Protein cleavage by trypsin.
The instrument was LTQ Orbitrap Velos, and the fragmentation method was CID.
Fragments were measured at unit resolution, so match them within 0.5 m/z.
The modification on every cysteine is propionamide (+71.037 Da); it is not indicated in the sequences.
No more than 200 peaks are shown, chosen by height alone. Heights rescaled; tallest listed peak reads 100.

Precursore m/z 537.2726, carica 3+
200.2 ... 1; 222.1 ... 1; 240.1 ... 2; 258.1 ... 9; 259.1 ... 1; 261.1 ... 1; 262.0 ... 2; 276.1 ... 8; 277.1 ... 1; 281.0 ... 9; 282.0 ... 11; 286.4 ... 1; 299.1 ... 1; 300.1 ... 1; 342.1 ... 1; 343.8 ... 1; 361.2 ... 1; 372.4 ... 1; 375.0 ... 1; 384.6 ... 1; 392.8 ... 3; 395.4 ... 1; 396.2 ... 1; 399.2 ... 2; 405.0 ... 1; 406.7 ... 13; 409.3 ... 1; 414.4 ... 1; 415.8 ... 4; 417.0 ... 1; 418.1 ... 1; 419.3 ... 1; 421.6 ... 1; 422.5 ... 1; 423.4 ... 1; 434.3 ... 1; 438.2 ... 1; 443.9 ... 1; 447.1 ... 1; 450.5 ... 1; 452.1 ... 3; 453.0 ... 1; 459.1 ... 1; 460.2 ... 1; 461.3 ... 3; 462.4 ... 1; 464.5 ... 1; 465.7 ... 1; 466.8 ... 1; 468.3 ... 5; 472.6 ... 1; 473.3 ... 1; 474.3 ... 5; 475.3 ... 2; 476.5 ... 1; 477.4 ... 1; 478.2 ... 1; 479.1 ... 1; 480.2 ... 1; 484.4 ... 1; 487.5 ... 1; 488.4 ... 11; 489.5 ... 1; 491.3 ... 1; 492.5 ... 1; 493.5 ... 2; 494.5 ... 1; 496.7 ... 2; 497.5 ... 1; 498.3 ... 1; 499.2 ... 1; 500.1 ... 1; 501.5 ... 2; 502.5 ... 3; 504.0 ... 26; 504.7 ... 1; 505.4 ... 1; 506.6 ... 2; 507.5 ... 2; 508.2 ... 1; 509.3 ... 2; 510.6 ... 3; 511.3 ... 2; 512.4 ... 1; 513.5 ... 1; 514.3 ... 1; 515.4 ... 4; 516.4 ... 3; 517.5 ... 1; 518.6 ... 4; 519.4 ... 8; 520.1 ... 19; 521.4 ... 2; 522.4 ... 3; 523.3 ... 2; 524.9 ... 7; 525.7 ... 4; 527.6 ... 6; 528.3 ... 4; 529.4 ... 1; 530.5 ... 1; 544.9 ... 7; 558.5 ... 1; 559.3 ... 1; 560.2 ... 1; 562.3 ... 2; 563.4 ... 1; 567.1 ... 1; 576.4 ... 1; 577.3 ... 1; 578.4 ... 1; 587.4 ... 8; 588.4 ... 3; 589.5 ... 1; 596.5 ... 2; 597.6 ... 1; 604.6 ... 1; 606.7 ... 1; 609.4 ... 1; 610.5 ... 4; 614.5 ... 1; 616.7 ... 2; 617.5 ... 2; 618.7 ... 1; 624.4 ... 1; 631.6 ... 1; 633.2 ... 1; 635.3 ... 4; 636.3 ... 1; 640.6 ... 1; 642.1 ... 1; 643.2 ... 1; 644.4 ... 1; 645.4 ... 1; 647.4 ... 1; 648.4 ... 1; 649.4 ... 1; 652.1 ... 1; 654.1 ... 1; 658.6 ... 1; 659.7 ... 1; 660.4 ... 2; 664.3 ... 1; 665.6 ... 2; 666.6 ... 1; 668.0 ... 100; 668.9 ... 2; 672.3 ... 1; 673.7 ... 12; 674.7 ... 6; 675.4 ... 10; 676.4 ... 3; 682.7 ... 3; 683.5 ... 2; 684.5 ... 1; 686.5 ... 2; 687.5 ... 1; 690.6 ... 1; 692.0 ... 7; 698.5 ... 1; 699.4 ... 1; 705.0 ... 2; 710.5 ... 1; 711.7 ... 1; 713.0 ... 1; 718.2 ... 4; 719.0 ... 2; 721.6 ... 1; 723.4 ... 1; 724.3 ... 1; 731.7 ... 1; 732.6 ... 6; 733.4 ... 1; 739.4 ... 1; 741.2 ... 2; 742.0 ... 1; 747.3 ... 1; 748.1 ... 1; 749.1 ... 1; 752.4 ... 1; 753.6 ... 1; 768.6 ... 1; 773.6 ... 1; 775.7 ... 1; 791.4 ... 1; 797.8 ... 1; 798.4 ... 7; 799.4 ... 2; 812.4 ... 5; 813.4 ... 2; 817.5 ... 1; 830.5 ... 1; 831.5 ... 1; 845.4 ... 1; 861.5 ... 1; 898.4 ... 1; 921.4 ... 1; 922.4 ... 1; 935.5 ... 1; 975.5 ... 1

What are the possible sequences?
RLEYIHYLMDEK, firm, 99%

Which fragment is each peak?
276.1: y2, 522.4: y4, 635.3: y5, 798.4: y6, 468.3: y7^2, 524.9: y8^2, 562.3: b4, 282.0: b4^2, 675.4: b5, 812.4: b6, 406.7: b6^2, 488.4: b7^2, 544.9: b8^2, 610.5: b9^2, 668.0: b10^2, 732.6: b11^2, 258.1: y2-H2O, 563.4: b4 isotope, 636.3: y5 isotope, 676.4: b5 isotope, 799.4: y6 isotope, 813.4: b6 isotope

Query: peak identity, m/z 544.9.
m/z 544.9 is b8^2: the first 8 residues (RLEYIHYL), charge 2+.

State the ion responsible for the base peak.
At m/z 668.0 the ion is b10^2, which denotes the first 10 residues (RLEYIHYLMD), charge 2+.